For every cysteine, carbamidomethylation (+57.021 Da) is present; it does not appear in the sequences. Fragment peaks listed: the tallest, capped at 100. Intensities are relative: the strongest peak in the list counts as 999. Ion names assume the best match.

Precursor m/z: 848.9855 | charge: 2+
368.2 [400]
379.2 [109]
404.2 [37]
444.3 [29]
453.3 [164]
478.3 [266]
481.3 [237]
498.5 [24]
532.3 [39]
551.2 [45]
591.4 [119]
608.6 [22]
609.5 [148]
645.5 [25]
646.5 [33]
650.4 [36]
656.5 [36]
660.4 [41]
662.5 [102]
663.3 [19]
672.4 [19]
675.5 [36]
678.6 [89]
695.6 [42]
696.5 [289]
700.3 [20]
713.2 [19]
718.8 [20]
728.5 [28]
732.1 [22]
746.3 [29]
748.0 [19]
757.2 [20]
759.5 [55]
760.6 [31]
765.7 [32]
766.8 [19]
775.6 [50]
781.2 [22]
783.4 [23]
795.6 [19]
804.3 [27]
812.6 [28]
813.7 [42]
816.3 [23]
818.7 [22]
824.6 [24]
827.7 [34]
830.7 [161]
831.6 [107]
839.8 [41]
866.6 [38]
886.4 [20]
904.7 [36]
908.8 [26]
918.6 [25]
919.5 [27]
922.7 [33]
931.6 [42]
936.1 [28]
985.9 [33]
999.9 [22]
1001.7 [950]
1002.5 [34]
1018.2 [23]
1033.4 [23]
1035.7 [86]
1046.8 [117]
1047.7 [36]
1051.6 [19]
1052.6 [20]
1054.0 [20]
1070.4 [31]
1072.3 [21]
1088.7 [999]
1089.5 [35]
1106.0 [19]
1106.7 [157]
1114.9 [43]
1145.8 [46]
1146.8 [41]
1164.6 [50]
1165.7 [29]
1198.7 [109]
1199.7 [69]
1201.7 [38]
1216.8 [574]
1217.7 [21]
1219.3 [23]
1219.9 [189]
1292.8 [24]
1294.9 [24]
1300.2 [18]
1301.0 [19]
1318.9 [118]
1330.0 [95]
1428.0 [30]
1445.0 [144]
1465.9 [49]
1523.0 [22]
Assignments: b3 = 368.2; y3 = 379.2; y4 = 478.3; b4 = 481.3; y5 or b5-H2O = 591.4; b5 = 609.5; y6-NH3 = 645.5; y6 = 662.5; y6 13C = 663.3; b6-H2O = 678.6; b6 = 696.5; b8 = 922.7; y9 = 1001.7; y9 13C = 1002.5; b9 = 1035.7; y10 = 1088.7; b10 = 1106.7; y11-H2O = 1198.7; b11-H2O = 1201.7; y11 = 1216.8; y11 13C = 1217.7; b11 = 1219.9; b12 = 1318.9; y12 = 1330.0; y13 = 1445.0; b13 = 1465.9; b14 = 1523.0
Top hit: (+26.02)-LLDIQSPELAIVFGR, very likely
Monoisotopic mass: 1695.9560 Da
Precursor error: +0.3 ppm
Matched intensity: 67%
Source protein: DEAD-box ATP-dependent RNA helicase CshA (cshA, P96614)
Residues: 235-249
Organism: Bacillus subtilis
Order not shown by the fragments: L1-L2, P7-E8

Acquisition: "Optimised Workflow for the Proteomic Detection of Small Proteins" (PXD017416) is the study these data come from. Taxonomy: Bacillus subtilis subsp. subtilis str. 168. Sample conditions: strain: 168 trp+; material: cells; extract: trypsin digest; method: LTQ Orbitrap Elite, CID. The digestion used trypsin. Spectra were acquired by CID fragmentation. Low-resolution MS/MS; allow 0.5 m/z on fragment masses.